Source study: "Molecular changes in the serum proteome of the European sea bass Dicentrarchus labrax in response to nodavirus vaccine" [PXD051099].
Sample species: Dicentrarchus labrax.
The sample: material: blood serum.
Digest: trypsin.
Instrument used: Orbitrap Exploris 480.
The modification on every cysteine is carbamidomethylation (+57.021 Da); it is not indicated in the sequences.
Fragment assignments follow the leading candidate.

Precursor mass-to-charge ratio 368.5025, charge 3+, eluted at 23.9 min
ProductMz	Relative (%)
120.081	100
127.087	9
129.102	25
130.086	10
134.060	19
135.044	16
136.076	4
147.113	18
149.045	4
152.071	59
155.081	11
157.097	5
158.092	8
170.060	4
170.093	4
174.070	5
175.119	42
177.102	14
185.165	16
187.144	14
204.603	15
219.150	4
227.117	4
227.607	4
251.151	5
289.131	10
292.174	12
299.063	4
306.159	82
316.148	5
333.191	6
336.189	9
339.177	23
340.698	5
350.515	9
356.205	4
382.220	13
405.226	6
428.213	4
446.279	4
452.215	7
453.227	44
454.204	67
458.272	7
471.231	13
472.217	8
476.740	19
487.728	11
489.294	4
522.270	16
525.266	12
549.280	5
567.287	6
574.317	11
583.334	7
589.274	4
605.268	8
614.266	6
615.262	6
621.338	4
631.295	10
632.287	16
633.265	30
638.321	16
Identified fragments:
120.08 → immonium F
136.08 → immonium Y
158.09 → y1-NH3
170.09 → b3-H2O++
175.12 → y1
227.61 → b4-H2O++
339.18 → b3-H2O
405.23 → y3-CH4SO
452.22 → y6++
454.20 → b4-H2O
472.22 → b4
487.73 → y7++
615.26 → y4-NH3
632.29 → y4
Hits: {"EARDYFM[Oxidation]R": "probable"}
Modified residues: oxidation on M7
Chemical formula: C47H70N14O15S
Precursor error: -0.8 ppm
Bond coverage: 4 of 7
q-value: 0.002
Stretches of unproven order: R3-D4, Y5-M7